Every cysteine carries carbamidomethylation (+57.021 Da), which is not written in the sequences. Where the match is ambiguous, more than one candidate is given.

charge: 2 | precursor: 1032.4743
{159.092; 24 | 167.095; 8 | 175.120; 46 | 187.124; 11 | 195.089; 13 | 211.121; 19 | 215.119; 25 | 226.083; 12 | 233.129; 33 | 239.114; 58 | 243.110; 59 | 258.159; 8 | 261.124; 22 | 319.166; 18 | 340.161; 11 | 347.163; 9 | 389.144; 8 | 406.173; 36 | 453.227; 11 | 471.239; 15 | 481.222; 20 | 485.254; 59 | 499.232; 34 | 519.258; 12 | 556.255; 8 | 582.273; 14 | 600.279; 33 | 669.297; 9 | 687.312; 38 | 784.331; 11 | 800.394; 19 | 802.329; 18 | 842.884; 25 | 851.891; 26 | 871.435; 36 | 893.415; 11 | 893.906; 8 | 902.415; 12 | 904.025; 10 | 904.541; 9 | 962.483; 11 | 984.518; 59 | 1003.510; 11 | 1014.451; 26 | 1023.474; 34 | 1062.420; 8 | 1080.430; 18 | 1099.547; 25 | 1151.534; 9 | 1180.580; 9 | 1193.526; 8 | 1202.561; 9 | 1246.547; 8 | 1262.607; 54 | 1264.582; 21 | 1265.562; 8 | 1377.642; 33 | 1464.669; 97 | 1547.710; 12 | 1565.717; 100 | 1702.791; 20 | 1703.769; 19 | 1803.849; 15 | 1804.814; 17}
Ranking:
- (+42.01)-AFTHTSDYDLAISDYFR: 85%
Modifications: acetylation on the N-terminus | Formula: C94H130N22O31 | Explained intensity: 73% | Bonds covered: 14 of 16 | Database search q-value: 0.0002 | Species: Bombyx mori | Neutral mass: 2062.934 Da
What each peak is:
y1	175.120
TH-CO internal	211.121
a2	233.129
TH internal	239.114
b2-H2O	243.110
b2	261.124
THT internal	340.161
a4	471.239
b4-H2O	481.222
y3	485.254
b4	499.232
b5-H2O	582.273
b5	600.279
b6-H2O	669.297
b6	687.312
b7-H2O	784.331
y6	800.394
y14-H2O²⁺	842.884
y14²⁺	851.891
y7	871.435
y15-H2O²⁺	893.415
y15-NH3²⁺	893.906
y15²⁺	902.415
y8	984.518
parent-H2O²⁺	1023.474
b9-H2O	1062.420
b9	1080.430
y9	1099.547
b10	1193.526
b11-H2O	1246.547
y10	1262.607
b12	1377.642
b13	1464.669
y13-H2O	1547.710
y13	1565.717
y14	1702.791

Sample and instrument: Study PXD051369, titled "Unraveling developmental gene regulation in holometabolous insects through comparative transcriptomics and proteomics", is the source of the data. Taxonomy: Bombyx mori. Sample conditions: material: whole animal; time: pupa, day 3 post-pupation; stage: pupa. Digestion of the proteins employed trypsin. Spectra were acquired by HCD fragmentation; the instrument was Orbitrap Exploris 480.